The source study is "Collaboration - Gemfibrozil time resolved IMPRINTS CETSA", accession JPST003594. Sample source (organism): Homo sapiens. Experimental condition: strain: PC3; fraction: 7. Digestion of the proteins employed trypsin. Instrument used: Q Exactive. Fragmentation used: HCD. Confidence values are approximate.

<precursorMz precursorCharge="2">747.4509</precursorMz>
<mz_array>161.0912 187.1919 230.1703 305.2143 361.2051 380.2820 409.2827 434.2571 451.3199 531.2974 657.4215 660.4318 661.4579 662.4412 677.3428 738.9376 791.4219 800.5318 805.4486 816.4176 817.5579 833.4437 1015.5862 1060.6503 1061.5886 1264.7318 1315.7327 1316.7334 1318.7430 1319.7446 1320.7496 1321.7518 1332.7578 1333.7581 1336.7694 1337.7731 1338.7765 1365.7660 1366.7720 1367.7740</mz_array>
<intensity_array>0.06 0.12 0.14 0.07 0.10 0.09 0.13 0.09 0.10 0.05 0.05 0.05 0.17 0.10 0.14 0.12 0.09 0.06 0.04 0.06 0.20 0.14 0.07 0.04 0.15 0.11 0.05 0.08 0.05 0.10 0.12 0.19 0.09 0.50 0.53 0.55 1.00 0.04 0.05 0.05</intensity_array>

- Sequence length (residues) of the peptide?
  Its length is 7 residues.

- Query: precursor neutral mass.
  Take the m/z, subtract 1.00728, multiply what remains by 2, and you get 1492.887 Da.

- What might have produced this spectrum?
  (tmtpro)-EQDRPLK(tmtpro) (fairly confident, 90%)

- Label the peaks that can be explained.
  305.2143 (cleaved tag), 409.2827 (y(4)^2), 434.2571 (b(1)), 451.3199 (y(1)), 661.4579 (y(3)), 677.3428 (b(3)), 738.9376 (precursor-17^2), 800.5318 (y(4)-17), 805.4486 (a(4)), 816.4176 (b(4)-17), 817.5579 (y(4)), 833.4437 (b(4)), 1060.6503 (y(6))

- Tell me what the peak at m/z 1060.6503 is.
  The peak at m/z 1060.6503 belongs to y(6), i.e. the last 6 residues (QDRPLK), charge 1+.

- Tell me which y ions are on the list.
  y1, y3, y4 and y6.

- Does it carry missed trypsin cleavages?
  None present.

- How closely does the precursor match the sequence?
  Using the theoretical m/z of 747.4502, one obtains an error of +0.9 ppm.